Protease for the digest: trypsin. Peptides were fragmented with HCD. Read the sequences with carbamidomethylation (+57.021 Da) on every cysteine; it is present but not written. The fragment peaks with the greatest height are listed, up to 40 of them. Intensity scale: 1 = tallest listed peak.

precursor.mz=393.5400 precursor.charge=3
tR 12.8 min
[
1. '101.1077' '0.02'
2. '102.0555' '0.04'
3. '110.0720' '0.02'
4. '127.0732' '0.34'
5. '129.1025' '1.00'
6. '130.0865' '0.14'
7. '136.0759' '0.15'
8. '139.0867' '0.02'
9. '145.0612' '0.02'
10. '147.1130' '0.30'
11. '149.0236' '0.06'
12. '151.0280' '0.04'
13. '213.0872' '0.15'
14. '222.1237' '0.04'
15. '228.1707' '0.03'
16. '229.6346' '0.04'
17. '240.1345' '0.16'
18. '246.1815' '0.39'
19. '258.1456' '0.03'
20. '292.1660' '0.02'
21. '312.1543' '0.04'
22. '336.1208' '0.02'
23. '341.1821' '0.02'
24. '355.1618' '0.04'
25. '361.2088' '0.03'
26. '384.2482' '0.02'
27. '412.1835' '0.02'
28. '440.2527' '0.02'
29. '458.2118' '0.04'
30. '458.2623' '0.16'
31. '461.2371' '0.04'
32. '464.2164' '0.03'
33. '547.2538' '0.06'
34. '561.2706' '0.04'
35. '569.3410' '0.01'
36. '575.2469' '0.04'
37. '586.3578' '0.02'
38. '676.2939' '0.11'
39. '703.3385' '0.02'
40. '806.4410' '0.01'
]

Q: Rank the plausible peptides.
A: EKDGYKPDVK
Confidence in the match: high, 99%
Alternatives: none in contention

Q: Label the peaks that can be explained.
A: immonium K at 101.1077; a1 at 102.0555; y1-H2O at 129.1025; y1-NH3 at 130.0865; immonium Y at 136.0759; y1 at 147.1130; int PD at 213.0872; y2-H2O at 228.1707; y4^2 at 229.6346; b2-H2O at 240.1345; y2 at 246.1815; b2 at 258.1456; int YK at 292.1660; int PDV at 312.1543; int DGY at 336.1208; int KPD at 341.1821; b3-H2O at 355.1618; y3 at 361.2088; b4-H2O at 412.1835; y4-H2O at 440.2527; b8-H2O^2 at 458.2118; y4 at 458.2623; y8^2 at 461.2371; int KDGY at 464.2164; b5-H2O at 575.2469; y5 at 586.3578; b6-H2O at 703.3385; y7 at 806.4410